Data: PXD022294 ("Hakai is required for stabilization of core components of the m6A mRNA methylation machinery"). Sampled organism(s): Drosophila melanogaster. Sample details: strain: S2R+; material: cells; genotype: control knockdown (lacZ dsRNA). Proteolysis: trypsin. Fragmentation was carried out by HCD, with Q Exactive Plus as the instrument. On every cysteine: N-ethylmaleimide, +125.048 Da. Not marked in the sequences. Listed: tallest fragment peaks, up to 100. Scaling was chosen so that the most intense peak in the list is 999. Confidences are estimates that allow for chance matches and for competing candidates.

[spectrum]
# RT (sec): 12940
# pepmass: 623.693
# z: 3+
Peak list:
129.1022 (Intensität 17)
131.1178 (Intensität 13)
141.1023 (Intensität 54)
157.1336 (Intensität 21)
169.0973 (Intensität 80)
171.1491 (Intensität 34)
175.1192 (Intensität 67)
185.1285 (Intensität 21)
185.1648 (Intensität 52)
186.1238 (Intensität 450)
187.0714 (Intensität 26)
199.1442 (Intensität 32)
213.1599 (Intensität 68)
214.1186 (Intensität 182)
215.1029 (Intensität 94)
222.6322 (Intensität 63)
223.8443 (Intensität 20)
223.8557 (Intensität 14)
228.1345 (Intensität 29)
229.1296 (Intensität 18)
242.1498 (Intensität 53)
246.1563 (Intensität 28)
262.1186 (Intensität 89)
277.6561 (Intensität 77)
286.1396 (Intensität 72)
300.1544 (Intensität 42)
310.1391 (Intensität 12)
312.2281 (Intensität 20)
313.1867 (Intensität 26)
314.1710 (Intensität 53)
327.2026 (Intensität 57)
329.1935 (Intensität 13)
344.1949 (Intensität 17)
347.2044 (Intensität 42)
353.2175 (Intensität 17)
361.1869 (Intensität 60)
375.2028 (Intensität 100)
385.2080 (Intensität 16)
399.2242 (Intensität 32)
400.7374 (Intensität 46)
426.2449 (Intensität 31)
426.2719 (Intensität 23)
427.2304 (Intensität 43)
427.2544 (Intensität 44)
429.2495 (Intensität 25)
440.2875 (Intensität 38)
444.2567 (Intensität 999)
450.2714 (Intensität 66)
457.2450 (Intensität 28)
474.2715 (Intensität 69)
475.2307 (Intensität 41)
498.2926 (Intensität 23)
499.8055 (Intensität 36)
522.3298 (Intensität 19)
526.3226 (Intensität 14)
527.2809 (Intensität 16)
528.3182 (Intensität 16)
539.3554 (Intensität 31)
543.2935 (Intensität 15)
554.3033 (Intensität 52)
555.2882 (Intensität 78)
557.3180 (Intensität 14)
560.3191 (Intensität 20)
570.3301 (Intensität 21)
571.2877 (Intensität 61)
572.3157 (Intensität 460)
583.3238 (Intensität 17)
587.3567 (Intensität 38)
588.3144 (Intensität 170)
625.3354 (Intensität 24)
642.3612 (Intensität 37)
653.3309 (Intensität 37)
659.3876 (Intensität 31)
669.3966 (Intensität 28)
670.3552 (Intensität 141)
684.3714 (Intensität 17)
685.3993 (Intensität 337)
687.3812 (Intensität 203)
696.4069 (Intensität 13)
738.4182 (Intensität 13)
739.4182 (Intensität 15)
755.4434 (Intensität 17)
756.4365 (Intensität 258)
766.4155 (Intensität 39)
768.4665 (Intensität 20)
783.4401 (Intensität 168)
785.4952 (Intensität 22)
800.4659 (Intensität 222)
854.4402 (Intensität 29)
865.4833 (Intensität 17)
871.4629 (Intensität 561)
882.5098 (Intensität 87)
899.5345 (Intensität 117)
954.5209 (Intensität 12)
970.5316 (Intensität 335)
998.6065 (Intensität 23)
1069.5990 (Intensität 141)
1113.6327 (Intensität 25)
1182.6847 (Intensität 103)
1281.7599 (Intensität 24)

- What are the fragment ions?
  y1 at 175.12, y2 at 246.16, y3 at 347.20, y4 at 444.26, y4^2 at 222.63, y5 at 572.32, y6 at 685.40, y7 at 756.44, y8 at 871.46, y9 at 970.53, y10 at 1069.60, y11 at 1182.68, y12 at 1281.76, b2 at 214.12, b3 at 361.19, b4 at 475.23, b5 at 588.31, b6 at 687.38, b7 at 800.47, b8 at 899.53, b9 at 998.61, b10 at 1113.63, y2-17 at 229.13, y3-18 at 329.19, y4-18 at 426.24, y4-17 at 427.23, y5-18 at 554.30, y5-17 at 555.29, y5-18^2 at 277.66, y8-17 at 854.44, b5-17 at 571.29, b6-17 at 670.36, b7-17 at 783.44, b8-17 at 882.51, a2 at 186.12, a5 at 560.32, a6 at 659.39, int. AL-28 at 157.13, int. VV-28 at 171.15, int. AL at 185.13, int. LV-28 at 185.16, int. DA at 187.07, int. VV at 199.14, int. LV at 213.16, int. VD at 215.10, int. NL at 228.13, int. LQ at 242.15, int. FN at 262.12, int. VDA at 286.14, int. DAL at 300.15, int. VLV at 312.23, int. ALQ at 313.19, int. VVD at 314.17, int. NLV at 327.20, int. FNL at 375.20, int. VVDA at 385.21, int. VDAL at 399.22, int. LVVD at 427.25, int. NLVL at 440.29, int. VFNL at 474.27

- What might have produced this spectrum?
  NVFNLVLVVDALQPTAR (0.99)

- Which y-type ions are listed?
  y1, y2, y3, y4, y5, y6, y7, y8, y9, y10, y11 and y12.

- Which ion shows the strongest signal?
  m/z 444.2567 is due to y4, that is, the last 4 residues (PTAR), charge 1+.

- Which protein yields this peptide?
  UDP-glucose:glycoprotein glucosyltransferase (Uggt, Q09332), residues 484 to 500.

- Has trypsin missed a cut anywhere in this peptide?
  It has none.